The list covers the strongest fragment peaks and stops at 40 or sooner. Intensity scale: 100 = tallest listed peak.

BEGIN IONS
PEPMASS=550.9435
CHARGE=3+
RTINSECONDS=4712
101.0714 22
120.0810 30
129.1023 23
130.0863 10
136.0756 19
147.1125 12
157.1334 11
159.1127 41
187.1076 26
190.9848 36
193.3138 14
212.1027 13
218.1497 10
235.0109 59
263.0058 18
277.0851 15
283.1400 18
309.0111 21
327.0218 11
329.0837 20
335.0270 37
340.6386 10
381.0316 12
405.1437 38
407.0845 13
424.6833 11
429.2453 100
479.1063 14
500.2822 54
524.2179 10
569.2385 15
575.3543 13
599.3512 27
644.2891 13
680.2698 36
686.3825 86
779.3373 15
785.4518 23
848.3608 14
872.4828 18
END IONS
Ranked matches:
  M(ox)EQFQVSVSVAPNAK	0.99
Formula: C71H115N19O24S; Theoretical neutral mass: 1649.8083 Da; Error: +0.2 ppm; Explained intensity: 64%; Cleavages seen: 11 of 14; Taxon: Homo sapiens; Neutral mass: 1649.809 Da
Labelled peaks: 147.1125: y1, 218.1497: y2, 429.2453: y4, 500.2822: y5, 599.3512: y6, 686.3825: y7, 785.4518: y8, 872.4828: y9, 277.0851: b2, 405.1437: b3, 680.2698: b5, 779.3373: b6, 129.1023: y1-H2O, 130.0863: y1-NH3, 848.3608: b7-H2O, 159.1127: internal VS-CO, 187.1076: internal VS, 212.1027: internal PN, 283.1400: internal APN, 101.0714: imm(Q), 120.0810: imm(F)

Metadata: Biological source: Homo sapiens. Recorded for this sample: extract: depleted plasma, basic reversed-phase peptide fraction; fraction: 6. Fragmentation used: HCD.